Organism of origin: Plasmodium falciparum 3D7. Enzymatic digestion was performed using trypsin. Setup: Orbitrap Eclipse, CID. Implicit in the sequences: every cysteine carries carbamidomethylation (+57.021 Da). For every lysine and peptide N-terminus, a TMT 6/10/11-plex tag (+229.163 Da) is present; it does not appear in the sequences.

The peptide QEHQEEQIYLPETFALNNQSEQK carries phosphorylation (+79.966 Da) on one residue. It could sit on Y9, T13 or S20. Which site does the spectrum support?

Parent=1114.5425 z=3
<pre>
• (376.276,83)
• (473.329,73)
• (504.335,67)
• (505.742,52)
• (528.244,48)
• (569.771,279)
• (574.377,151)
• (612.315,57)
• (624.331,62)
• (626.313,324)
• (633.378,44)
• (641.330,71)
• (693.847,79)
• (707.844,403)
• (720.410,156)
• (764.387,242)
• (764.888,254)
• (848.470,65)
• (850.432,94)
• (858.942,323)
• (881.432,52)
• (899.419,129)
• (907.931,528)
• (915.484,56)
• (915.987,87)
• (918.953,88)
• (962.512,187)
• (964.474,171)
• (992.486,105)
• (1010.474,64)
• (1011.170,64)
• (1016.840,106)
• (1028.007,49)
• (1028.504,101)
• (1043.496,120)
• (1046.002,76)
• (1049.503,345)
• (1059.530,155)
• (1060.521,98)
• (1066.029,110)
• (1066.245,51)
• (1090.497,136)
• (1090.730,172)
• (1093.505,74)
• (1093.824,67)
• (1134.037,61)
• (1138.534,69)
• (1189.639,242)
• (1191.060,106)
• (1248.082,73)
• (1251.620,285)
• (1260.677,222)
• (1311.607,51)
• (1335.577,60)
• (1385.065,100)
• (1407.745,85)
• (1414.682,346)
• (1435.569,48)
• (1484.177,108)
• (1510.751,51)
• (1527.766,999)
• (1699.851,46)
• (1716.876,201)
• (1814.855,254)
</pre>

On the basis of b9 2+ at 707.844, y13 2+ at 907.931 and b10 at 1527.766, the site that fits is T13, not Y9. Checked against y6 at 962.512, y8 at 1189.639 and y9 at 1260.677: T13 fits, no fit for S20. The answer is T13, corresponding to QEHQEEQIYLPET(ph)FALNNQSEQK.

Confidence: confident, 99%
Assigned peaks:
- y1, 376.276
- y2, 504.335
- b6 2+, 505.742
- b7 2+, 569.771
- b3, 624.331
- b8 2+, 626.313
- y3, 633.378
- b9 2+, 707.844
- y4, 720.410
- b10 2+, 764.387
- b10 2+ isotope, 764.888
- y5, 848.470
- y13-H3PO4 2+, 858.942
- b5, 881.432
- y13-NH3 2+, 899.419
- y13 2+, 907.931
- y14-H3PO4 2+, 915.484
- y14-H3PO4 2+ isotope, 915.987
- b13-H3PO4 2+, 918.953
- y6, 962.512
- y14 2+, 964.474
- b14-H3PO4 2+, 992.486
- b6, 1010.474
- b15-H3PO4 2+, 1028.007
- b15-H3PO4 2+ isotope, 1028.504
- y15 2+, 1046.002
- y7-NH3, 1059.530
- b7, 1138.534
- y8, 1189.639
- b8, 1251.620
- y9, 1260.677
- b19 2+, 1311.607
- y10, 1407.745
- b9, 1414.682
- y22-NH3 2+, 1484.177
- b10-NH3, 1510.751
- b10, 1527.766
- y13-H3PO4, 1716.876
- y13, 1814.855